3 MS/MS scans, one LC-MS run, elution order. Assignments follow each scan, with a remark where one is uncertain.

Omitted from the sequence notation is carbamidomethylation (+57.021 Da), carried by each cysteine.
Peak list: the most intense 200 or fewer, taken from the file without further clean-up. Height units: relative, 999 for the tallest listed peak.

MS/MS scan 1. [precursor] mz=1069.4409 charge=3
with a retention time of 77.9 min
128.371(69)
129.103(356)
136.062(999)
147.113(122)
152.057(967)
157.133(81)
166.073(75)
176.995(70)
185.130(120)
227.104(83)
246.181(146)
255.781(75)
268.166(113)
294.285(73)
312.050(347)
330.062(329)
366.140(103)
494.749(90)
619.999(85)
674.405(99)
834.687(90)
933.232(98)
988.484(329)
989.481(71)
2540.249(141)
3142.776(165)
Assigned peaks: y1 = 147.113; y2 = 246.181; y9 = 988.484; y9(2+) = 494.749; b2 = 185.130; b3 = 366.140; y1-H2O = 129.103; b3-H3PO4 = 268.166; a2 = 157.133; y9 13C = 989.481
Shortlist:
- ALT[+79.9663]PDSASSGANPESQEDAET[+79.9663]PAKEDSDVK, 20%
- ALT[+79.9663]PDSASSGANPES[+79.9663]QEDAETPAKEDSDVK, 10%
- ALT[+79.9663]PDSAS[+79.9663]SGANPESQEDAETPAKEDSDVK, 5%
- ALT[+79.9663]PDSASS[+79.9663]GANPESQEDAETPAKEDSDVK, 5%
- something else, 60%
Too few site-determining ions to place the modification firmly.

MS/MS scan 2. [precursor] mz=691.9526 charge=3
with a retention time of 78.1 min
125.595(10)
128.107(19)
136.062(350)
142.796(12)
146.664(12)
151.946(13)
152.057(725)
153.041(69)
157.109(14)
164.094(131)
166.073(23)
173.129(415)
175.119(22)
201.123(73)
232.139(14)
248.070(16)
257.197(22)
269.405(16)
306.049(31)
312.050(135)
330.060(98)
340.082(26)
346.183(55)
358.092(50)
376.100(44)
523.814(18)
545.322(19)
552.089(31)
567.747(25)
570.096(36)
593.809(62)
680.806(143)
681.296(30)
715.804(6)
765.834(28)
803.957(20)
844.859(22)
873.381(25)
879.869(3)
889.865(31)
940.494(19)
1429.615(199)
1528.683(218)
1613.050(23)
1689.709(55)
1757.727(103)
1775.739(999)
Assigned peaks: y1 = 175.119; y2 = 232.139; y3 = 346.183; y9(2+) = 567.747; y11(2+) = 680.806; b2 = 201.123; y1-H2O = 157.109; y12-H3PO4 = 1429.615; y13-H3PO4 = 1528.683; y14-H3PO4(2+) = 844.859; y15-H3PO4 = 1775.739; a2 = 173.129; int(SC) = 248.070
Shortlist:
- SISCVS[+79.9663]PEREENMENGR, 98%
Mass error: +3.2 ppm | Order not fixed by the main ion series: S1-I2, S3-S6, P7-E8, R9-E14

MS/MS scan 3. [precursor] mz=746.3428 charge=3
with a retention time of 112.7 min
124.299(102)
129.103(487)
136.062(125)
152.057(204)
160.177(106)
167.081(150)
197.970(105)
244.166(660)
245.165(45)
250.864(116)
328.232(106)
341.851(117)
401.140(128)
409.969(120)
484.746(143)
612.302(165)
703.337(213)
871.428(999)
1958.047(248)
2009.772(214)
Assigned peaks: y2 = 244.166; y7 = 703.337; y9 = 871.428; y10(2+) = 484.746; y1-H2O = 129.103; a3 = 328.232
Shortlist:
- KNLFDNQGNAS[+79.9663]PPAGPSSMPK, 60%
- something else, 40%

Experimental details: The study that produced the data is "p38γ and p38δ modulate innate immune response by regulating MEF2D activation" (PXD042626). The analysed material came from Mus musculus. Peritoneal macrophage lysate (0.5 mg) reduced with TCEP, alkylated with chloroacetamide, trypsin digested; TiO2 phosphopeptide enrichment, HLB desalting; nano reversed-phase LC 240-min gradient, Q Exactive, top-12 data-dependent HCD; PEAKS search. The protease used was trypsin. Acquisition was done on Q Exactive HF.